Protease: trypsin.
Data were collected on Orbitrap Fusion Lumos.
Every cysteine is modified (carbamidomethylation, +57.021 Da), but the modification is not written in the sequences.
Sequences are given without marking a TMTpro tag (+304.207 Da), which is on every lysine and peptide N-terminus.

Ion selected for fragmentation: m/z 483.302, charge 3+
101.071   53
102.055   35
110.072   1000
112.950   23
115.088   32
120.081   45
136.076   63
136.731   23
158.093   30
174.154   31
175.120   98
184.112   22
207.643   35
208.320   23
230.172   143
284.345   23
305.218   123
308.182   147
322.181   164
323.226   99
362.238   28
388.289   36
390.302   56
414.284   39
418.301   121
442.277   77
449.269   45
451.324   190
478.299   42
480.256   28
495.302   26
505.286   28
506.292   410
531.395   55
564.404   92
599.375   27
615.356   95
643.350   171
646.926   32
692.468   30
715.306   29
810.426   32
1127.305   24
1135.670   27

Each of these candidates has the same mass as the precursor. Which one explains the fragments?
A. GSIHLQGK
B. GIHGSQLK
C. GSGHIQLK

C
A count of matched b and y ions gives 3 for A, 4 for B and 8 for C.

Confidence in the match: 99%
Fragment matches:
110.072	immonium H
506.292	b3
451.324	y1
643.350	b4
322.181	b4++
305.218	tag ion
615.356	a4
564.404	y2
101.071	immonium Q
449.269	b2
478.299	a3
692.468	y3
362.238	b1